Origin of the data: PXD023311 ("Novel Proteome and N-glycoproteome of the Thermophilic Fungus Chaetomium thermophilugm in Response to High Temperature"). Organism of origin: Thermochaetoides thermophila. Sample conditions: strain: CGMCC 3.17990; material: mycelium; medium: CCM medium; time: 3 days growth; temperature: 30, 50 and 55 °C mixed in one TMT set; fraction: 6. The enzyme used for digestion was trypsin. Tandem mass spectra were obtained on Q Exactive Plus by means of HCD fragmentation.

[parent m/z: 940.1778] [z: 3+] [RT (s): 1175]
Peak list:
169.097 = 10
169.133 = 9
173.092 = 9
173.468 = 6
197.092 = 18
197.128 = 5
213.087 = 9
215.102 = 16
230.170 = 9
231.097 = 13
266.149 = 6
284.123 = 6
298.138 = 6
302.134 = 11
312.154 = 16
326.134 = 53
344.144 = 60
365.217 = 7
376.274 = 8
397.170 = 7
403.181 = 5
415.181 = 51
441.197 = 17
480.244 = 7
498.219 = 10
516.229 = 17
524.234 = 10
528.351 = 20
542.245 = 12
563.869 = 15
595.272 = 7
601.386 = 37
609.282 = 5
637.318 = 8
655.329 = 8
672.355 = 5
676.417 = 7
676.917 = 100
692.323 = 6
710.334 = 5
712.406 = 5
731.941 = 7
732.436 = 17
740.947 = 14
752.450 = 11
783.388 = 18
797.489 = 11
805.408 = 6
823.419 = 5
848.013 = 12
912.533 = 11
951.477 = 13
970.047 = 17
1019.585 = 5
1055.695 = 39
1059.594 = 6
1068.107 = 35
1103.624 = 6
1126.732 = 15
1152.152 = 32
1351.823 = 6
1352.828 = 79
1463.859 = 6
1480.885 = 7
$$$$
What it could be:
1. [Acetyl]-ATEATPAPVDETLQPEAPK[TMT6plex]PQK[TMT6plex] [99%]
Mods: acetylation on the N-terminus, a TMT 6/10/11-plex tag on K19 and a TMT 6/10/11-plex tag on K22 | Chemical formula: C119[13C]8H206N28[15N]2O41 | Monoisotopic mass: 2817.5166 Da | Intensity explained: 90% | Bonds covered: 17 of 21 | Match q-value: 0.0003 | Order not shown by the fragments: A1-T2, P15-E16, P18-K19, P20-Q21
Matched peaks: 376.274 y1+ | 601.386 y3+ | 1055.695 y5+ | 528.351 y5++ | 1126.732 y6+ | 563.869 y6++ | 1352.828 y8+ | 676.917 y8++ | 1480.885 y9+ | 740.947 y9++ | 797.489 y10++ | 848.013 y11++ | 912.533 y12++ | 970.047 y13++ | 1019.585 y14++ | 1068.107 y15++ | 1103.624 y16++ | 1152.152 y17++ | 215.102 b2+ | 344.144 b3+ | 415.181 b4+ | 516.229 b5+ | 1463.859 y9-NH3+ | 731.941 y9-H2O++ | 732.436 y9-NH3++ | 1059.594 y15-NH3++ | 197.092 b2-H2O+ | 326.134 b3-H2O+ | 397.170 b4-H2O+ | 498.219 b5-H2O+ | 595.272 b6-H2O+ | 169.097 int. PA | 169.133 int. PV-CO | 173.092 int. AT | 197.128 int. PV | 213.087 int. TE-H2O | 231.097 int. TE | 266.149 int. PAP | 284.123 int. TEA-H2O | 298.138 int. PEA | 302.134 int. TEA | 312.154 int. PVD | 365.217 int. PAPV | 403.181 int. TEAT | 441.197 int. PVDE | 480.244 int. PAPVD | 542.245 int. PVDET | 609.282 int. PAPVDE | 655.329 int. PVDETL | 752.450 int. PEAPK[TMT6plex] | 230.170 cleaved tag